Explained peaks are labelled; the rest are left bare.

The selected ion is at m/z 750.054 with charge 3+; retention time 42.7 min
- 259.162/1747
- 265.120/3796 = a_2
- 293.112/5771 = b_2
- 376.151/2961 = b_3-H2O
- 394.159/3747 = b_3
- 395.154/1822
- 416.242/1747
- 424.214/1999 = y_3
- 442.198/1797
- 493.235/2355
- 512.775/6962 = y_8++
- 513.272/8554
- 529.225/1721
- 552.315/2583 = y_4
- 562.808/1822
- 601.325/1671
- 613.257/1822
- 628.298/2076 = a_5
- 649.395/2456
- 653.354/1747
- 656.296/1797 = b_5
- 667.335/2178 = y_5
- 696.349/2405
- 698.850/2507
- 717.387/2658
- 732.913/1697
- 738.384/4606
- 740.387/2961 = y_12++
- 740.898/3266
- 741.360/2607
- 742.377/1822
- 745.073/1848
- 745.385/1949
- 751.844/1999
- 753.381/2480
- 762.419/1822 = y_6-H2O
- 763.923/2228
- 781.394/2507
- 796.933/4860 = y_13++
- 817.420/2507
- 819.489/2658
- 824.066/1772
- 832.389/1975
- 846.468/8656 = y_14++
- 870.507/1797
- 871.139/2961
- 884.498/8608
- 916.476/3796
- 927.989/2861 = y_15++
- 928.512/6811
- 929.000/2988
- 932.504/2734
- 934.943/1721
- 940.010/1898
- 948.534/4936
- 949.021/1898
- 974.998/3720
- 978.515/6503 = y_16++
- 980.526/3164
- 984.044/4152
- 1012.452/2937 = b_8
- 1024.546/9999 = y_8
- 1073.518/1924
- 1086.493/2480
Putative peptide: YETYVINELVPFIDKNYK
Posterior probability: 99%
Alternatives: nothing close
Intensity explained: 37%
Bonds covered: 10 of 17
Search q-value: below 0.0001
Order not shown by the fragments: Y1-E2, N7-E8, L9-V10, P11-I13, N16-K18

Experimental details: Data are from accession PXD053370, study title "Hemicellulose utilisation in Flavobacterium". This one is from Flavobacterium sp. F52. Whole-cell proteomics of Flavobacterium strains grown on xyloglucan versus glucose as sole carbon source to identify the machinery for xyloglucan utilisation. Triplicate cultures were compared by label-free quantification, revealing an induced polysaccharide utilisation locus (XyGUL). Experimental condition: strain: DSM2064 (UW101); material: whole cells; medium: minimal A medium with glucose. Proteins were digested with trypsin. The experiment used Orbitrap Fusion as its mass spectrometer.